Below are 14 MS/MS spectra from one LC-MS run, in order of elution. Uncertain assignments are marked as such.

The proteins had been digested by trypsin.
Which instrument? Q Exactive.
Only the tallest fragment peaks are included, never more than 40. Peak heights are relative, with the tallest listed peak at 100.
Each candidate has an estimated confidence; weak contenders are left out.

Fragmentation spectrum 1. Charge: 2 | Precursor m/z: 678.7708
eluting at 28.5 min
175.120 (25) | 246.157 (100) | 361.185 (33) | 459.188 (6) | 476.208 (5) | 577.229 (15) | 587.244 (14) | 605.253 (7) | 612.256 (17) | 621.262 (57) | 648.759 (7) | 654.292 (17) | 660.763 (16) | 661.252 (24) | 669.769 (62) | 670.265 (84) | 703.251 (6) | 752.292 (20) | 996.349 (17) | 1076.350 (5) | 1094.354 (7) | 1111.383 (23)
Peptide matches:
1) DANKIGDEDDAR with a calcium ion in place of two protons (+37.947 Da); the site is not settled | uncertain, 40%
2) none of these | uncertain, 60%
Labelled peaks: 175.120 is y1+ +R, 246.157 is y2+ +A, 361.185 is y3+ +D, 476.208 is y4+ +D, 605.253 is y5+ +E, 752.292 is b7+, 996.349 is b9+ +ED, 1111.383 is b10+ +D, 459.188 is y4-NH3+, 587.244 is y5-H2O+, 703.251 is y6-NH3+, 1094.354 is b10-NH3+, 669.769 is parent-H2O++, 670.265 is parent-NH3++

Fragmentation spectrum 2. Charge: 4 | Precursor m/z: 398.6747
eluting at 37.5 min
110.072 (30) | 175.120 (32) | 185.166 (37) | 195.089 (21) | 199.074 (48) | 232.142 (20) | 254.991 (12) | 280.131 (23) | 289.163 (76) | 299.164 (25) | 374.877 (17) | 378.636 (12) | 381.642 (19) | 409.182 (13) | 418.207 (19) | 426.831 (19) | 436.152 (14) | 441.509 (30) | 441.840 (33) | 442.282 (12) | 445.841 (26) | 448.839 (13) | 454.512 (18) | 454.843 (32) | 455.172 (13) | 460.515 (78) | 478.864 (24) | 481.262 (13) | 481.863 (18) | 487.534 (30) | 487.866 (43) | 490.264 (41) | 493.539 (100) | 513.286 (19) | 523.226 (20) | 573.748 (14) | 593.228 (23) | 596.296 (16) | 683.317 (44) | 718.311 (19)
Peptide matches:
1) IVGHDVTNGNEEGGR plus a calcium ion in place of two protons (+37.947 Da), site not determined | probable, 90%
Labelled peaks: 175.120 is y1+ +R, 232.142 is y2+ +G, 289.163 is y3+ +G, 418.207 is y4+ +E, 378.636 is y7++ +GNE[+37.9469], 593.228 is y11++, 441.509 is y12+++ +H, 460.515 is y13+++ +G, 493.539 is y14+++ +V, 185.166 is a2+, 195.089 is internal GH, 409.182 is internal VGHD, 110.072 is imm(H), 441.840 is y12+++ M+1

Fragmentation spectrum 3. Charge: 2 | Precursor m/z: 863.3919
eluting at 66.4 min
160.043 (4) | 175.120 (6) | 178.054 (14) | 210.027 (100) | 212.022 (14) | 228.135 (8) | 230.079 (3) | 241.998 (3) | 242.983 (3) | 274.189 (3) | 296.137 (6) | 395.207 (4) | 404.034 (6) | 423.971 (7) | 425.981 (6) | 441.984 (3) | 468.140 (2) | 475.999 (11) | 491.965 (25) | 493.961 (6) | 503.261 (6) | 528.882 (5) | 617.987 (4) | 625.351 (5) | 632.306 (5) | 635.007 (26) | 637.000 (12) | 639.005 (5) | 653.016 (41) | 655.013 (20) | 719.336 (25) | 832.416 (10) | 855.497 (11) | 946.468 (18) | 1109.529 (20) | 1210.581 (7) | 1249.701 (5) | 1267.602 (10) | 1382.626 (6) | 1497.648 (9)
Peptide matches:
1) INDDGTYNLSEEQAR at M+1 | secure, 99%
Residues whose order the peaks leave open: I1-N2, E12-A14
Labelled peaks: 175.120 is y1+ +R, 503.261 is y4+ +EQA, 632.306 is y5+ +E, 719.336 is y6+ +S, 832.416 is y7+ +L, 946.468 is y8+ +N, 1109.529 is y9+ +Y, 1210.581 is y10+ +T, 1267.602 is y11+ +G, 1382.626 is y12+ +D, 1497.648 is y13+ +D, 228.135 is b2+ +IN

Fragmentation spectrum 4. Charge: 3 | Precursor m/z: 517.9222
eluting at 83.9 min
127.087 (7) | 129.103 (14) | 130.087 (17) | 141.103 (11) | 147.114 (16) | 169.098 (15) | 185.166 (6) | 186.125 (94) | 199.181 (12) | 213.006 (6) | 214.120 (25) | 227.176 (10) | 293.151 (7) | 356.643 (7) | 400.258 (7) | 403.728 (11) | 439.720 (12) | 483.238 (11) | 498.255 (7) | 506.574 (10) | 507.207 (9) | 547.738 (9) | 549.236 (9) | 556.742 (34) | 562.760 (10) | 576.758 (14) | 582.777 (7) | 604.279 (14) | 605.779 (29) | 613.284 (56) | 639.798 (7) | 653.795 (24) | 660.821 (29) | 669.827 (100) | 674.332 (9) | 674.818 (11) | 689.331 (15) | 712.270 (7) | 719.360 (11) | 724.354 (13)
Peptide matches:
1) NVLIVSVDGGC[+57.0215]PGVK, carrying a calcium ion in place of two protons (+37.947 Da) at an undetermined site | probable, 90%
Labelled peaks: 147.114 is y1+ +K, 400.258 is y4+ +PGV, 674.332 is y7+ +GGC[+57.0215], 507.207 is y10++ +SVD[+37.9469], 556.742 is y11++ +V, 613.284 is y12++ +I, 669.827 is y13++ +L, 719.360 is y14++ +V, 214.120 is b2+ +NV, 129.103 is y1-H2O+, 130.087 is y1-NH3+, 547.738 is y11-H2O++, 604.279 is y12-H2O++, 660.821 is y13-H2O++, 186.125 is a2+, 199.181 is internal LI-CO, 227.176 is internal LI

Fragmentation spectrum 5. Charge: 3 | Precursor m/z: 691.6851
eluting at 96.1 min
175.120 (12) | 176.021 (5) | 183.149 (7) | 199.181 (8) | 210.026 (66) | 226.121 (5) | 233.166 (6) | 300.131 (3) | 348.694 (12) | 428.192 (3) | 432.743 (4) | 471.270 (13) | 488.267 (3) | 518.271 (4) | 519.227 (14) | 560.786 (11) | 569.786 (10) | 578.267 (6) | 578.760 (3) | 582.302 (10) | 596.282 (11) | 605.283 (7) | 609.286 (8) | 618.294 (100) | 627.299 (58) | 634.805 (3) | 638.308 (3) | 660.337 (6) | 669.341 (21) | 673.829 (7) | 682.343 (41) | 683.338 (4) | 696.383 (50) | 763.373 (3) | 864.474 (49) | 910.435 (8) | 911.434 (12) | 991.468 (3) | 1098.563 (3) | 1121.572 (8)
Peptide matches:
1) IFEEM[+15.9949]LGGGGAQPAPQPQAR at M+3 | uncertain, 60%
2) IFEEM[+15.9949]LGGGGAQ[+0.9840]PAPQPQAR at M+2 | outside chance, 5%
3) none of these | outside chance, 35%
Labelled peaks under the best match: 175.120 is y1+ +R, 471.270 is y4+ +PQA, 696.383 is y6+ +PQ, 348.694 is y6++, 864.474 is y8+ +PA, 432.743 is y8++, 582.302 is y5-NH3+, 233.166 is a2+, 669.341 is parent-CH4SO+++

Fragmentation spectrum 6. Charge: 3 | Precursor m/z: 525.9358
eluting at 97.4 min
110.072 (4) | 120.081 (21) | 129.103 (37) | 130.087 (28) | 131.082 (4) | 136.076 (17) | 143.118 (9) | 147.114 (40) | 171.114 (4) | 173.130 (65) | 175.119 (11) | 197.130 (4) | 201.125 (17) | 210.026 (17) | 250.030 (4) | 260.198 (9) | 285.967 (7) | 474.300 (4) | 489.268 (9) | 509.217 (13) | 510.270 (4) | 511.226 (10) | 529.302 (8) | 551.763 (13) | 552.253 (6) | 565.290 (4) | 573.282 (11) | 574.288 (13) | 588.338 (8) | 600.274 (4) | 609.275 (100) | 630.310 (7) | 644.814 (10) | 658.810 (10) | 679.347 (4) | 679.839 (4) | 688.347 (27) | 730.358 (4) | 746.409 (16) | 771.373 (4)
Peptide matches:
1) SLVEPIAAPADDVLK and a calcium ion in place of two protons (+37.947 Da), position not fixed by the fragments | uncertain, 40%
2) none of these | uncertain, 60%
Labelled peaks: 147.114 is y1+ +K, 260.198 is y2+ +L, 474.300 is y4+ +DV, 574.288 is y11++, 688.347 is y13++ +VE, 201.125 is b2+ +SL, 129.103 is y1-H2O+, 130.087 is y1-NH3+, 565.290 is y11-H2O++, 679.347 is y13-H2O++, 679.839 is y13-NH3++, 173.130 is a2+

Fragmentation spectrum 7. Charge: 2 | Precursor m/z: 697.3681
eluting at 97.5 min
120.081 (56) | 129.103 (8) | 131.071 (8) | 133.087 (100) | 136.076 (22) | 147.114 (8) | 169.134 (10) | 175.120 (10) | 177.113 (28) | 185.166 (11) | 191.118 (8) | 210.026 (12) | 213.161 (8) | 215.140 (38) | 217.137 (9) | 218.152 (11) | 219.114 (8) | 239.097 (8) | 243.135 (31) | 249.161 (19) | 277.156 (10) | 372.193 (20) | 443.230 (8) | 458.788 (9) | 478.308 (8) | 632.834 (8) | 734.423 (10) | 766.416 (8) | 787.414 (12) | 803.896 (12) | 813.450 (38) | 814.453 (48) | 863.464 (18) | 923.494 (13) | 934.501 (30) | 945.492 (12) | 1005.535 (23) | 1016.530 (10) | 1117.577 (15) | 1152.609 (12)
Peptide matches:
1) LYTAMPLDEIAR at M+1 | outside chance, 30%
2) none of these | favoured, 70%
Labelled peaks: 175.120 is y1+ +R, 813.450 is y7+, 277.156 is b2+ +LY, 249.161 is a2+, 136.076 is imm(Y), 814.453 is y7+ M+1

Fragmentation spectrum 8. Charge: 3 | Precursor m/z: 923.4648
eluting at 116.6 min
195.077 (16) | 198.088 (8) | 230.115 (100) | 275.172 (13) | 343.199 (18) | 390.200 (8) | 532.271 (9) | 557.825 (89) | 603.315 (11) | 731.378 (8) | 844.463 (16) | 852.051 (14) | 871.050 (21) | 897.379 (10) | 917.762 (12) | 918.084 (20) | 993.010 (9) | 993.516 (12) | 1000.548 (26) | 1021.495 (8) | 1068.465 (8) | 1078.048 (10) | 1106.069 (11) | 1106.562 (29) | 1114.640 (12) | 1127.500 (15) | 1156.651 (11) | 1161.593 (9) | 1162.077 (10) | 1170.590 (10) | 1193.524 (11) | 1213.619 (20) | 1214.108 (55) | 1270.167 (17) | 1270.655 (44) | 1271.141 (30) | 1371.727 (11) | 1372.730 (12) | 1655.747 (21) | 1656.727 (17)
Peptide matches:
1) TQISQGADVVYAAAGGTGVGVLQAAADAGK plus a sodium ion in place of a proton (+21.982 Da), site not determined | uncertain, 40%
2) none of these | uncertain, 60%
Labelled peaks: 275.172 is y3+ +AGK, 390.200 is y4+ +D, 532.271 is y6+ +AA, 603.315 is y7+ +A, 731.378 is y8+ +Q, 844.463 is y9+ +L, 1000.548 is y11+ +GV, 1156.651 is y13+ +GV, 1371.727 is y16+ +GGT, 1106.069 is y25++, 1213.619 is y27++ +SQ, 1270.167 is y28++ +I, 230.115 is b2+ +TQ, 343.199 is b3+ +I, 1021.495 is b10+, 1161.593 is y26-NH3++, 1106.562 is y25++ M+1, 1372.730 is y16+ M+1

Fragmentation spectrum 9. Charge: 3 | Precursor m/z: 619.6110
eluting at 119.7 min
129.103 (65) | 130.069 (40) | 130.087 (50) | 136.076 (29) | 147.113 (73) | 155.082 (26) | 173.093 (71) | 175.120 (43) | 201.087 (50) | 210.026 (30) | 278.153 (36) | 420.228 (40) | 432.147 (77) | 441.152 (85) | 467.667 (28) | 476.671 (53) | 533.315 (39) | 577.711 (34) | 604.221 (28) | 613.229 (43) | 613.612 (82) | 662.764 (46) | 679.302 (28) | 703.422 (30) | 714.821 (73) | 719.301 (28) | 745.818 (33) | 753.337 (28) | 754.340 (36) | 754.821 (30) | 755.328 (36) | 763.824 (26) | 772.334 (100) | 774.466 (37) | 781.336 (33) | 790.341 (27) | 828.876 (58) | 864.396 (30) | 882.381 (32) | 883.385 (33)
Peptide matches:
1) EALDANNDAMAAVIAAMK plus a calcium ion in place of two protons (+37.947 Da), site not determined | probable, 90%
Labelled peaks: 147.113 is y1+ +K, 278.153 is y2+ +M, 420.228 is y4+ +AA, 533.315 is y5+ +I, 703.422 is y7+ +AV, 679.302 is y13++, 714.821 is y14++ +A, 772.334 is y15++ +D, 828.876 is y16++ +L, 864.396 is y17++ +A, 201.087 is b2+ +EA, 129.103 is y1-H2O+, 130.087 is y1-NH3+, 763.824 is y15-NH3++, 173.093 is a2+, 613.612 is parent-H2O+++

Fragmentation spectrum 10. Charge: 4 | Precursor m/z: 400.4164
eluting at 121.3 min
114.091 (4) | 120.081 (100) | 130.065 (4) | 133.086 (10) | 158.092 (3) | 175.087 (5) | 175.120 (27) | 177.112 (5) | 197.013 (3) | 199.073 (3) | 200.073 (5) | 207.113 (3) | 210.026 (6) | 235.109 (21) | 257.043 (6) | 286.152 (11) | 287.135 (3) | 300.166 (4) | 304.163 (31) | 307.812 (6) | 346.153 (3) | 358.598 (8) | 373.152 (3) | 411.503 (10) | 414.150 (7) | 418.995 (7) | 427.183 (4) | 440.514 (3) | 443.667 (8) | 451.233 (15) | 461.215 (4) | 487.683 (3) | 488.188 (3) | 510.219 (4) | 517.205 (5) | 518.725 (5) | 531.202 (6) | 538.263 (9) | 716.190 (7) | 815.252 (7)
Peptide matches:
1) DFNADDVVFSFER + a calcium ion in place of two protons (+37.947 Da) (site open) | probable, 90%
Labelled peaks: 175.120 is y1+ +R, 304.163 is y2+ +E, 451.233 is y3+ +F, 538.263 is y4+ +S, 716.190 is b6+, 815.252 is b7+ +V, 158.092 is y1-NH3+, 286.152 is y2-H2O+, 287.135 is y2-NH3+, 235.109 is a2+, 120.081 is imm(F)

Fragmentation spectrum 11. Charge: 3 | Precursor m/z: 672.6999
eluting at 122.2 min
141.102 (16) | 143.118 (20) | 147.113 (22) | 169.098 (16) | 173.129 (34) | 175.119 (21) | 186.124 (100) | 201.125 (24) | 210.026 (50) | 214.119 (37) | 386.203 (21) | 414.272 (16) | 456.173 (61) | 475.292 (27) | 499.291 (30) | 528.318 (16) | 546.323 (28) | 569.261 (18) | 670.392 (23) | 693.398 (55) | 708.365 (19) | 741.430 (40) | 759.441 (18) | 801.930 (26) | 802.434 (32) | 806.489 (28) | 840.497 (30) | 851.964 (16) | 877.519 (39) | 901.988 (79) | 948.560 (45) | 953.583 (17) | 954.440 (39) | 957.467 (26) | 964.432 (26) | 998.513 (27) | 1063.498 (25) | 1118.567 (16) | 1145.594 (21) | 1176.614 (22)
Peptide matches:
1) NVTVDEVNAVLVAAANGPLK with a sodium ion in place of a proton (+21.982 Da); the site is not settled | probable, 90%
Labelled peaks: 147.113 is y1+ +K, 414.272 is y4+ +GPL, 528.318 is y5+ +N, 670.392 is y7+ +AA, 741.430 is y8+ +A, 840.497 is y9+ +V, 953.583 is y10+ +L, 801.930 is y16++, 901.988 is y18++ +TV, 214.119 is b2+ +NV, 964.432 is b9+, 1063.498 is b10+ +V, 186.124 is a2+, 802.434 is y16++ M+1

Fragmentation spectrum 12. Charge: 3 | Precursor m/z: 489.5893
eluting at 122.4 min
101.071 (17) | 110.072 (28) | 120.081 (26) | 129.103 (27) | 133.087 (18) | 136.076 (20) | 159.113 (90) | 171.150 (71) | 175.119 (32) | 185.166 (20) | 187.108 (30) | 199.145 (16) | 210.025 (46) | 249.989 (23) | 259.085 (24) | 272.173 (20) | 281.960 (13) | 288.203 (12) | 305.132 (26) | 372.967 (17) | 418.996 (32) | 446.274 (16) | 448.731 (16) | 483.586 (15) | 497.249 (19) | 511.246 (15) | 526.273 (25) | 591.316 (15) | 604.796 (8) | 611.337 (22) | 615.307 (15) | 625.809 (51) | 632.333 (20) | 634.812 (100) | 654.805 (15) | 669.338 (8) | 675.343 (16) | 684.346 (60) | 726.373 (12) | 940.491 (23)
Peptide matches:
1) VVSIGDLIGEAISR with a calcium ion in place of two protons (+37.947 Da) (unlocalised) | uncertain, 40%
2) none of these | uncertain, 60%
Labelled peaks: 175.119 is y1+ +R, 446.274 is y4+ +AIS, 632.333 is y6+ +GE, 634.812 is y12++, 684.346 is y13++ +V, 199.145 is b2+ +VV, 615.307 is y6-NH3+, 625.809 is y12-H2O++, 675.343 is y13-H2O++, 171.150 is a2+, 483.586 is parent-H2O+++

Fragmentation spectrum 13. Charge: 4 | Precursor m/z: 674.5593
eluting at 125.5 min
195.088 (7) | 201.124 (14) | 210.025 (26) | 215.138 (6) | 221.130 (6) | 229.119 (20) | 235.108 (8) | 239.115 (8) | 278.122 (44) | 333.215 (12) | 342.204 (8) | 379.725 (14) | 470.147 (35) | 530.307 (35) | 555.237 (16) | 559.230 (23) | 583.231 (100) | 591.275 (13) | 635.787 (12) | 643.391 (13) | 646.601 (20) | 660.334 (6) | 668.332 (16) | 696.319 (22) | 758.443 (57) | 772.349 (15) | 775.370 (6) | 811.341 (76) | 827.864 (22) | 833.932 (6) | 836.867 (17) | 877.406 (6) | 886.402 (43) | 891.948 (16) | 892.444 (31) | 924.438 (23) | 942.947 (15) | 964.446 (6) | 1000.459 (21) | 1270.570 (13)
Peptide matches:
1) HGC[+57.0215]DILDIVELC[+57.0215]PDFDPSQISVK plus a potassium ion in place of a proton (+37.956 Da), site not determined | probable, 90%
Labelled peaks: 333.215 is y3+ +SVK, 758.443 is y7+, 379.725 is y7++, 1270.570 is y11+, 635.787 is y11++, 772.349 is y13++ +LC[+57.0215], 836.867 is y14++ +E, 886.402 is y15++ +V, 942.947 is y16++ +I, 1000.459 is y17++ +D, 195.088 is b2+ +HG, 470.147 is b4+ +C[+57.0215]D, 583.231 is b5+ +I, 696.319 is b6+ +L, 811.341 is b7+ +D, 215.138 is y4-NH3++, 827.864 is y14-H2O++, 877.406 is y15-H2O++, 555.237 is a5+, 201.124 is internal IS, 229.119 is internal DI, 342.204 is internal DIL

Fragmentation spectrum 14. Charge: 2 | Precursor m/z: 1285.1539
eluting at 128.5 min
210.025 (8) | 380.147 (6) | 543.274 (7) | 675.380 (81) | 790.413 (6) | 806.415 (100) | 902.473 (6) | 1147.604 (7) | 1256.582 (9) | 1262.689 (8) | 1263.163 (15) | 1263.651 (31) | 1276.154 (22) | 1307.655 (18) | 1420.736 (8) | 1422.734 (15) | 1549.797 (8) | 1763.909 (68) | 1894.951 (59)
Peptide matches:
1) RGGVSVIDLTELC[+57.0215]PIFDISGTAAR, carrying a sodium ion in place of a proton (+21.982 Da) at an undetermined site | uncertain, 40%
2) none of these | uncertain, 60%
Labelled peaks: 675.380 is y7+, 790.413 is y8+ +D, 1147.604 is y11+ +PIF, 1307.655 is y12+ +C[+57.0215], 1420.736 is y13+ +L, 1549.797 is y14+ +E, 1763.909 is y16+ +LT, 806.415 is b8+, 1262.689 is b12+, 1422.734 is b13+ +C[+57.0215], 1894.951 is b17+, 902.473 is b9-NH3+, 1276.154 is parent-H2O++